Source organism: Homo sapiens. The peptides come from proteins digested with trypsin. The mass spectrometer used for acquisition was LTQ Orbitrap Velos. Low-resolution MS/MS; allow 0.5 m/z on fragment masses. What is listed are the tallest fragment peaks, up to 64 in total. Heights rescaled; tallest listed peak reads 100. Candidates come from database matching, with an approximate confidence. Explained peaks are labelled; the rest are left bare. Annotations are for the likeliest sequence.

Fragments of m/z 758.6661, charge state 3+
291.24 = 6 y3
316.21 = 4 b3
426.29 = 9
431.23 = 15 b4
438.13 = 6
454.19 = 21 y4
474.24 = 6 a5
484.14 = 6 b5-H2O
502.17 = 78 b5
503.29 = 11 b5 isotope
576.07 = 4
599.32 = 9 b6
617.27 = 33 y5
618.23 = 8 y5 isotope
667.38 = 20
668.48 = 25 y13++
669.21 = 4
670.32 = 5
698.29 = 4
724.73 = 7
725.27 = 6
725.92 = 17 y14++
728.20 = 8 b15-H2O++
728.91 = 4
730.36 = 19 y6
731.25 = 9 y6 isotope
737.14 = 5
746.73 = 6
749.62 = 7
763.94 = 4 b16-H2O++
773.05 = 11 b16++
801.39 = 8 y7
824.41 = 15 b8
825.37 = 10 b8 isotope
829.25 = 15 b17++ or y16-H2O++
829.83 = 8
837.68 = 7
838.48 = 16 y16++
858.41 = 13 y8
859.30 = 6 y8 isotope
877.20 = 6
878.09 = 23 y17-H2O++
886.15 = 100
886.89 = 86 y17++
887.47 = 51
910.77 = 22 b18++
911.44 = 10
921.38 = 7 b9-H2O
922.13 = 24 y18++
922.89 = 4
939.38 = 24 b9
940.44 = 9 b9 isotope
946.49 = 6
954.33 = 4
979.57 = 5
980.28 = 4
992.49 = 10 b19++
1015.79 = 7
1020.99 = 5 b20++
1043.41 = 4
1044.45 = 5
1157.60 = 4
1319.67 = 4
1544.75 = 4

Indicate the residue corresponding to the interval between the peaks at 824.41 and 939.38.
Delta = 114.97; match: aspartate (D) (residue mass 115.03).

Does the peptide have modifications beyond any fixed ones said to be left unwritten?
None.

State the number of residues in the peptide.
A total of 22 residues.

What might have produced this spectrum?
1. MLADAPPQDPSCCSGALYYGSK (near certain)

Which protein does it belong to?
Inter-alpha-trypsin inhibitor heavy chain H2 (ITIH2, P19823), residues 639 to 660.

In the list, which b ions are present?
b3, b4, b5, b6, b8, b9, b16, b18, b19 and b20.

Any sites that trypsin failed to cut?
Zero.

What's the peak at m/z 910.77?
The peak at m/z 910.77 is assigned to b18++, which represents the first 18 residues (MLADAPPQDPSCCSGALY), charge 2+.